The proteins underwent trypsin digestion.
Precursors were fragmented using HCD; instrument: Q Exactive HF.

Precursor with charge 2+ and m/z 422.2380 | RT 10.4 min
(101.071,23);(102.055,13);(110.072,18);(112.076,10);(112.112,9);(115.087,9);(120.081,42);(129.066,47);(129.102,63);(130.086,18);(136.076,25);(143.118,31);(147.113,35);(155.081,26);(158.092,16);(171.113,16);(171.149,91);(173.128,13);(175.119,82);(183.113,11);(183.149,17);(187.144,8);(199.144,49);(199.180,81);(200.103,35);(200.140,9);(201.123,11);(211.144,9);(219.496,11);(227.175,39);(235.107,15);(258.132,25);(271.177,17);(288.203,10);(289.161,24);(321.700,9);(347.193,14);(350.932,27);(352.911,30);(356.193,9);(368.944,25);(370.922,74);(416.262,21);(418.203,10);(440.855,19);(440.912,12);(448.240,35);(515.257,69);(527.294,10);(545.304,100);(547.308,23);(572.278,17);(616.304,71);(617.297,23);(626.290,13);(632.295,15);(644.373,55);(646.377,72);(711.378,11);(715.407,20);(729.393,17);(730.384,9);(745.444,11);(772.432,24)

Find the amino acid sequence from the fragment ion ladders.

Neutral precursor mass: 842.461 Da, from m/z 422.2380 at charge 2+.

The y series is read from the C-terminus and starts from water plus a proton (19.018):
y1 175.119: +156.101 = R
y2 288.203: +113.084 = L/I
y3 416.262: +128.059 = Q
y4 545.304: +129.042 = E
y5 644.373: +99.069 = V
y6 715.407: +71.034 = A
y7 772.432: +57.025 = G
Remaining mass between the last y ion and MH+: 71.04 = A

b fragments, read from the N-terminus, starting with one proton (1.007):
b? 129.066: +128.059 = a gap, perhaps Q, or A + G
b? 200.103: +71.037 = A

AGAVEQLR, calculated mass 842.461 Da, is the peptide that was matched. The ladders do not distinguish L from I.

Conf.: firm, 99%
Peak labels: 175.12: y1 | 288.20: y2 | 416.26: y3 | 545.30: y4 | 644.37: y5 | 715.41: y6 | 772.43: y7 | 129.07: b2 | 200.10: b3 | 158.09: y1-NH3 | 271.18: y2-NH3 | 527.29: y4-H2O | 101.07: a2 | 102.06: Imm-E
Looks chimeric with: VVVVTAEK [z=2] - 147.11: y1 | 199.14: b2 | 347.19: y3 | 448.24: y4 | 547.31: y5 | 646.38: y6 | 745.44: y7